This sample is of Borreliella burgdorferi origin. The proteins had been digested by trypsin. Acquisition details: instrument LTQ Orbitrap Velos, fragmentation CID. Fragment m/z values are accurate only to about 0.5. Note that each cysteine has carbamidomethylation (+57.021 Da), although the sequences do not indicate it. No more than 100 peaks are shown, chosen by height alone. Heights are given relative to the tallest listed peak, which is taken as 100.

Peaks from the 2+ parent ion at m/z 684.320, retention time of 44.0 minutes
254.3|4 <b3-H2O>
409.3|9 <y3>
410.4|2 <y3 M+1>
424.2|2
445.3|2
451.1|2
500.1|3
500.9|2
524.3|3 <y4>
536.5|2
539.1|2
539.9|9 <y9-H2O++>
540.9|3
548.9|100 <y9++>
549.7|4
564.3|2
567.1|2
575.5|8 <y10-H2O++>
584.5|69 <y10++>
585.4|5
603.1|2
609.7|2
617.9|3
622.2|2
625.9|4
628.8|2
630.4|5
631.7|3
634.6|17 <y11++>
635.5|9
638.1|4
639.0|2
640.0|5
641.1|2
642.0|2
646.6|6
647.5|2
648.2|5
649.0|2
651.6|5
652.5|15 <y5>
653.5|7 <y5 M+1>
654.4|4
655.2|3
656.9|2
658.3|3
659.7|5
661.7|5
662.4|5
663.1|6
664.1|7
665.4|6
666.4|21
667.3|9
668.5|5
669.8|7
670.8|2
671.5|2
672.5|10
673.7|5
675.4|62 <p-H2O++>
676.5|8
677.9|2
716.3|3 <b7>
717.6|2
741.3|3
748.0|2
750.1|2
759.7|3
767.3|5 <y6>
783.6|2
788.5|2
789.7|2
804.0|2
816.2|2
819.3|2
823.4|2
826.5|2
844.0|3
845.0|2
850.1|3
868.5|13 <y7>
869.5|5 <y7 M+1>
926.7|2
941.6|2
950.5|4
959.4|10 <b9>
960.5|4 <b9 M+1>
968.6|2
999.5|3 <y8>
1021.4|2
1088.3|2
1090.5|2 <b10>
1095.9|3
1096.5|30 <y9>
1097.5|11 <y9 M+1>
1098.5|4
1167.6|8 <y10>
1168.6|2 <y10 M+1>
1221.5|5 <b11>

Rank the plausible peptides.
VTAPMTDKDMMK - 99%

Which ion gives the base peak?
m/z 548.9 is y9++: the last 9 residues (PMTDKDMMK), charge 2+.

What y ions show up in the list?
y3, y4, y5, y6, y7, y8, y9, y10 and y11.